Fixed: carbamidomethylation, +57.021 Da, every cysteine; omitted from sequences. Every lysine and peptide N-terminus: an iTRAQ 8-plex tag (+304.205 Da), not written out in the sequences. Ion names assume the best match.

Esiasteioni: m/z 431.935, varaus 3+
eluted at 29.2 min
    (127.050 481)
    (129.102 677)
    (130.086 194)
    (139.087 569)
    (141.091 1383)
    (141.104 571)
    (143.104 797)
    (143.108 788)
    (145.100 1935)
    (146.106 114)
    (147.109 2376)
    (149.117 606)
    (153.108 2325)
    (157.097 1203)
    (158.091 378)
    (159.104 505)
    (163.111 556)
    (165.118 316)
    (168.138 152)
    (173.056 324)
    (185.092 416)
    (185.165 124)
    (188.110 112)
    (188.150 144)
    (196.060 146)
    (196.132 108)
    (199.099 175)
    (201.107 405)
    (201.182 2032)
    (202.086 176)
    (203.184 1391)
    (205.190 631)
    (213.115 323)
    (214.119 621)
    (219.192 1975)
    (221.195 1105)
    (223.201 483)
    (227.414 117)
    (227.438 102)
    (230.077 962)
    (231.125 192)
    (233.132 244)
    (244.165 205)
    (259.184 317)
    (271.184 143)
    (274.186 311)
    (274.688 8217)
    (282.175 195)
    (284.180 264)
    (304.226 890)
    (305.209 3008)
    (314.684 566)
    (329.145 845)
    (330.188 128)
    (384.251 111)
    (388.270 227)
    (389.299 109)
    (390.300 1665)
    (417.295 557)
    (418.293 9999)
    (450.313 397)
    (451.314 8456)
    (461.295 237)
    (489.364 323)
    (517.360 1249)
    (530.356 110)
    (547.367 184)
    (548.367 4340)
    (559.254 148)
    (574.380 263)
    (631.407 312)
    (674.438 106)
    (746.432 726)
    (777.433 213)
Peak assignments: y1 +K 451.31; y2 +P 548.37; y2++ 274.69; y5 +GGD 777.43; b1 +I 418.29; b2 +V 517.36; b3 +G 574.38; b4 +G 631.41; b5 +D 746.43; y2-H2O 530.36; a1 390.30; a2 489.36; int(VG-CO) 129.10; int(VG) 157.10; int(GD) 173.06; int(VGG) 214.12; int(GGD) 230.08; int(VGGD) 329.15; cleaved tag 305.21
Matches: {"IVGGDPK": 0.99}
Modified residues: only the fixed ones; Monoisotopic mass: 1292.7914 Da; Explained intensity: 60%; Bonds covered: 6 of 6; Measured neutral mass: 1292.783 Da; Stretches of unproven order: none

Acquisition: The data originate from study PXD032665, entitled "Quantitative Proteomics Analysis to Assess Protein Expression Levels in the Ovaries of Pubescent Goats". Taxonomy: Capra hircus. Recorded for this sample: strain: Anhui white goat; material: ovary; itraq mix: prepubertal and pubertal ovaries. Proteolysis was carried out with trypsin. Instrument of acquisition: Q Exactive HF.